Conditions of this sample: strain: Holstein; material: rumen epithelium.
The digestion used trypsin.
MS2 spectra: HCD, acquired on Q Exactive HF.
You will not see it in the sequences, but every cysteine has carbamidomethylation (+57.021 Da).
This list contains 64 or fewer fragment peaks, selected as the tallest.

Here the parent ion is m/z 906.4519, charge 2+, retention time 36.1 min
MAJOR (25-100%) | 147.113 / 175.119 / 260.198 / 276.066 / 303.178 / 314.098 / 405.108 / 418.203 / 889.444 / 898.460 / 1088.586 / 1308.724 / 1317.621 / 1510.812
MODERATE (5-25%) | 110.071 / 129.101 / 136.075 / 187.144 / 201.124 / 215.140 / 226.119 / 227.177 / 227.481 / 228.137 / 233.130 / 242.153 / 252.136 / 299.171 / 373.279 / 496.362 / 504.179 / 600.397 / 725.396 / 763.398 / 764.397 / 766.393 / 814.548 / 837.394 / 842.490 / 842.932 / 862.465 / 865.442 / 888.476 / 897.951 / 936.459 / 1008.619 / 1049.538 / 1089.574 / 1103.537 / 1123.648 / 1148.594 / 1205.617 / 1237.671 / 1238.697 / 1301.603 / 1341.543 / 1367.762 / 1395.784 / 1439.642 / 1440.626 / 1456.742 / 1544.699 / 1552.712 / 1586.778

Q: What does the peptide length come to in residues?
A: Peptide length = 16 residues.

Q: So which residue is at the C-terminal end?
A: Lysine (K).

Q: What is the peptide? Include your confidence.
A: DCEVANDGHTIQVILK
Estimated confidence: near certain
Lower-ranked matches: none

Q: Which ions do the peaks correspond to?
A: imm H 110.071, y1-H2O 129.101, y1 147.113, y2 260.198, b2 276.066, y3 373.279, b3 405.108, b4 504.179, y5 600.397, y7 814.548, p-NH3++ 897.951, p-NH3++ isotope 898.460, y9 1008.619, y10 1123.648, y11 1237.671, y12 1308.724, b13 1439.642, b14 1552.712